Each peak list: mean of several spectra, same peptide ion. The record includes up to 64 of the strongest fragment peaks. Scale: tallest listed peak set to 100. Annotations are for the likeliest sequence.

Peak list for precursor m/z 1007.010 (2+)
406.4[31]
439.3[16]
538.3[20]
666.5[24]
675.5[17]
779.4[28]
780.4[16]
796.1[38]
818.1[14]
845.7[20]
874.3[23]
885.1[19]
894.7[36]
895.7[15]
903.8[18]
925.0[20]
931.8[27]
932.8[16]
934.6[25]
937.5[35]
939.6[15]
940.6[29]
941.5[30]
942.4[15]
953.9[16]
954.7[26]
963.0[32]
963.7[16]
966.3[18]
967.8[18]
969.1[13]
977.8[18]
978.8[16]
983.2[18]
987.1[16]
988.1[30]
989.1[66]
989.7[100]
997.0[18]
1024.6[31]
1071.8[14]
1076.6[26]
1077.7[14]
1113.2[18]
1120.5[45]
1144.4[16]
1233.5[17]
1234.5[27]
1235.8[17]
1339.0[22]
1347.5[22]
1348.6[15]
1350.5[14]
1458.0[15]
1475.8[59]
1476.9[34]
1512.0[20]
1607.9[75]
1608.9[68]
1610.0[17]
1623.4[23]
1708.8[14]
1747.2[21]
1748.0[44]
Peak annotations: 406.4 -> b1, 538.3 -> y4, 666.5 -> y5, 675.5 -> b4, 779.4 -> y6, 780.4 -> y6 13C, 937.5 -> b6, 989.7 -> y8, 1024.6 -> b7, 1076.6 -> y9, 1077.7 -> y9 13C, 1458.0 -> b11-H2O, 1475.8 -> b11, 1476.9 -> b11 13C, 1607.9 -> y14, 1608.9 -> y14 13C
Shortlist:
- (itraq8)-TPTADFSPILQFEQD (99%)
Modifications: an iTRAQ 8-plex tag on the N-terminus
Theoretical neutral mass: 2012.0045 Da
Matched intensity: 36%
Bond coverage: 7 of 14
From protein: ATP synthase gamma chain 1, chloroplastic (ATPC1, Q01908)
Location: 282-296
Order taken from the database: P2-A4, D5-F6, P8-I9, F12-D15

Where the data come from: The sample analysed here came from Arabidopsis thaliana. Fragmentation by CID. The fragment scans are low resolution (about ±0.5 m/z).